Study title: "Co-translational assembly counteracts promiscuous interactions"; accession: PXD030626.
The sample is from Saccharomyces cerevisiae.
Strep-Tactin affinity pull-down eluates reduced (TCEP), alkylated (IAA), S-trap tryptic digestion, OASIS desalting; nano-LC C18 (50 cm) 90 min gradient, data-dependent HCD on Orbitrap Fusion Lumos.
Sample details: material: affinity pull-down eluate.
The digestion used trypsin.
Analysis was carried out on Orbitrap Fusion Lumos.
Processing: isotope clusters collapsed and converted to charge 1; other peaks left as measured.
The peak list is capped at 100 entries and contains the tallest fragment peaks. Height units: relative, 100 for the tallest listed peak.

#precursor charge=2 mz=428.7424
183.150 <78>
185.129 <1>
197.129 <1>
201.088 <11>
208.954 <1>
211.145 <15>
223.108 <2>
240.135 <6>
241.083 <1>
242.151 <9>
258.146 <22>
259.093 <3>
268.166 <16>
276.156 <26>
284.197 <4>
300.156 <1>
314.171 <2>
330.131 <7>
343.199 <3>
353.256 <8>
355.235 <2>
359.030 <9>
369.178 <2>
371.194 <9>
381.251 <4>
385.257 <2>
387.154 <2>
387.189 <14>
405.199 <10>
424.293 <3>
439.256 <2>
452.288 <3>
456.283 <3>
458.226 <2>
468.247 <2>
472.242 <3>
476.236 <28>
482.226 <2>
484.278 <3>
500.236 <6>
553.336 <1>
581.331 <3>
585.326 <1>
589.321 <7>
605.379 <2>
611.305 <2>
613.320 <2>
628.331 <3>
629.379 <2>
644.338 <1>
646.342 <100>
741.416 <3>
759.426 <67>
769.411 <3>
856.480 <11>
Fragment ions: 276.156 -> y2 +EK; 405.199 -> y3 +E; 476.236 -> y4 +A; 589.321 -> y5 +I; 646.342 -> y6 +G; 759.426 -> y7 +L; 211.145 -> b2 +PL; 268.166 -> b3 +G; 381.251 -> b4 +I; 452.288 -> b5 +A; 581.331 -> b6 +E; 258.146 -> y2-18; 387.189 -> y3-18; 458.226 -> y4-18; 628.331 -> y6-18; 741.416 -> y7-18; 183.150 -> a2; 353.256 -> a4; 424.293 -> a5; 553.336 -> a6; 856.480 -> prec; 185.129 -> internal IA; 201.088 -> internal AE; 241.083 -> internal EE-18; 242.151 -> internal GIA; 259.093 -> internal EE; 284.197 -> internal LGI; 314.171 -> internal IAE; 330.131 -> internal AEE; 355.235 -> internal LGIA; 371.194 -> internal GIAE
Potential peptides:
* PLGIAEEK, probability 99%
Formula: C38H65N9O13 | Error: +0.1 ppm | Explained intensity: 88% | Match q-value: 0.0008 | Source protein: Nucleoporin NUP57 (NUP57, P48837) | Protein positions: 428-435 | Stretches of unproven order: E7-K8